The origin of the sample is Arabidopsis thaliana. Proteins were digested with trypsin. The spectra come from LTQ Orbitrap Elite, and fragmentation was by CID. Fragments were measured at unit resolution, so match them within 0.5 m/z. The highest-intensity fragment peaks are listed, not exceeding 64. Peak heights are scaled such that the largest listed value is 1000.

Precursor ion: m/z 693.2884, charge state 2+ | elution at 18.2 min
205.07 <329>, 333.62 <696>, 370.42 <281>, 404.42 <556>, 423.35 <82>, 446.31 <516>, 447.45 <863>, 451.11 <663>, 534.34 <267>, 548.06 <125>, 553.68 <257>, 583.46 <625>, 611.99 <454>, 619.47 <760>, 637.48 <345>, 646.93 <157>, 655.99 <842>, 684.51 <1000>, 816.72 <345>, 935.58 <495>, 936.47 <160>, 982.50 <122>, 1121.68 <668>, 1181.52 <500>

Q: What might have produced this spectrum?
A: YTGEGESEEAKEG
Reliability: very strong
Not ruled out: -

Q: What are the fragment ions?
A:
m/z 684.51: precursor-H2O^2
m/z 655.99: b12^2
m/z 619.47: b6-H2O
m/z 333.62: y3
m/z 1121.68: y11
m/z 451.11: b4
m/z 404.42: y4
m/z 1181.52: b11
m/z 935.58: y9
m/z 611.99: y12^2
m/z 637.48: b6
m/z 205.07: y2
m/z 936.47: y9 iso1
m/z 646.93: b12-H2O^2
m/z 982.50: b9
m/z 423.35: a4